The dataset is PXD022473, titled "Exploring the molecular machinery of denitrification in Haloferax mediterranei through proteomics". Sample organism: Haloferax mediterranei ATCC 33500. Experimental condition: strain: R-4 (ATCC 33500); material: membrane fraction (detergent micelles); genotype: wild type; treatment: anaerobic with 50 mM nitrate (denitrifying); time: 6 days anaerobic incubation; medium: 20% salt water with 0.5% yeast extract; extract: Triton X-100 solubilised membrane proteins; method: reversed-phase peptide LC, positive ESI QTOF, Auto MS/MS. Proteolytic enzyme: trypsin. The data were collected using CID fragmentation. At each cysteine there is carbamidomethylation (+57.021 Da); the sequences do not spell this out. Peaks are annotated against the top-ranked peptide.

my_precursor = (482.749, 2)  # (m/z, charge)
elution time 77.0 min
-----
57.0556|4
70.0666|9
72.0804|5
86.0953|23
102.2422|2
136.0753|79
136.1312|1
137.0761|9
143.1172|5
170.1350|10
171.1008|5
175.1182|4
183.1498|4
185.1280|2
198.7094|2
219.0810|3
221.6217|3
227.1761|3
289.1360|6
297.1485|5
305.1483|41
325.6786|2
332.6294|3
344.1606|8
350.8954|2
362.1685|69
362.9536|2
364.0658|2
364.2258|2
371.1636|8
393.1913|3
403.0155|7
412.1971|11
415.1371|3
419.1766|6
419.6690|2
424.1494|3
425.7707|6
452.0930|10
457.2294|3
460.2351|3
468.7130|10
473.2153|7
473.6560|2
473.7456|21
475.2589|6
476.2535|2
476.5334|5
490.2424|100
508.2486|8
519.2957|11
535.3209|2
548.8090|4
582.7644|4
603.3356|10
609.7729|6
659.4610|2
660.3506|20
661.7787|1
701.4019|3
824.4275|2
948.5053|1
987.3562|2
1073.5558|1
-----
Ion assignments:
m/z 175.12: y1+ +R
m/z 393.19: y3+ +SM
m/z 490.24: y4+ +P
m/z 603.34: y5+ +L
m/z 660.35: y6+ +G
m/z 305.15: b2+ +[+27.9949]-IY
m/z 362.17: b3+ +G
m/z 475.26: b4+ +L
m/z 289.14: y2-NH3+
m/z 473.22: y4-NH3+
m/z 344.16: b3-H2O+
m/z 473.75: p-H2O++
m/z 219.08: int SM
m/z 70.07: Imm-P
m/z 86.10: Imm-L/I
m/z 136.08: Imm-Y
Proposed peptide: [+27.9949]-IYGLPSMR (confidence 0.90)
PTMs: formylation on the N-terminus | Molecular formula: C43H69N11O12S | Calculated mass: 963.4848 Da | Explained intensity: 67% | Backbone bonds with an ion: 5 of 7 | Order taken from the database: I1-Y2, S6-M7